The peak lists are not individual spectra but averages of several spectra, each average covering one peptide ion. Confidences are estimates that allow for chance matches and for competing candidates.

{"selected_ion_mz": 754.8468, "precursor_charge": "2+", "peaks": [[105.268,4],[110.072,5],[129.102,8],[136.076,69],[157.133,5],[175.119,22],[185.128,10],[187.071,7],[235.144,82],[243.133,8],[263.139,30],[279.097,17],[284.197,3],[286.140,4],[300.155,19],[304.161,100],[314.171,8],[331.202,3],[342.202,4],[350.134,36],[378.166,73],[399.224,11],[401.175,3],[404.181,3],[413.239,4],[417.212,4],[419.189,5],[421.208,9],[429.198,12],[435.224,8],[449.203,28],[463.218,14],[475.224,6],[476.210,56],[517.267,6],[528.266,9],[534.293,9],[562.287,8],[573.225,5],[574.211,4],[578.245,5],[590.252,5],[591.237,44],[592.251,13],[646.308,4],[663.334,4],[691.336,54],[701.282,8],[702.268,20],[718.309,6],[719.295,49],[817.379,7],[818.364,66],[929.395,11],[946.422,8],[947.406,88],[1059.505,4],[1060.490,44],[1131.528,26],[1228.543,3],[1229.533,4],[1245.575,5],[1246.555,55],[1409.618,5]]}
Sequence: VYDALEVQN(deam)GN(deam)ER
Probability correct: 0.99
Modified residues: deamidation on N9 and deamidation on N11 | Bond coverage: 12 of 12 | Order not shown by the fragments: none
Interpreted peaks:
  175.119 y1
  304.161 y2
  419.189 y3
  476.210 y4
  591.237 y5
  719.295 y6
  818.364 y7
  947.406 y8
  1060.490 y9
  1131.528 y10
  1246.555 y11
  1409.618 y12
  263.139 b2
  378.166 b3
  449.203 b4
  562.287 b5
  691.336 b6
  401.175 y3-18
  573.225 y5-18
  574.211 y5-17
  701.282 y6-18
  702.268 y6-17
  929.395 y8-18
  1228.543 y11-18
  1229.533 y11-17
  235.144 a2
  421.208 a4
  534.293 a5
  663.334 a6
  157.133 internal-AL-28
  185.128 internal-AL
  187.071 internal-DA
  243.133 internal-LE
  279.097 internal-YD
  300.155 internal-DAL
  314.171 internal-ALE
  342.202 internal-LEV
  350.134 internal-YDA
  413.239 internal-ALEV
  429.198 internal-DALE
  463.218 internal-YDAL
  136.076 immonium Y

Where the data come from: Derived from Escherichia coli. Fragmentation type: HCD.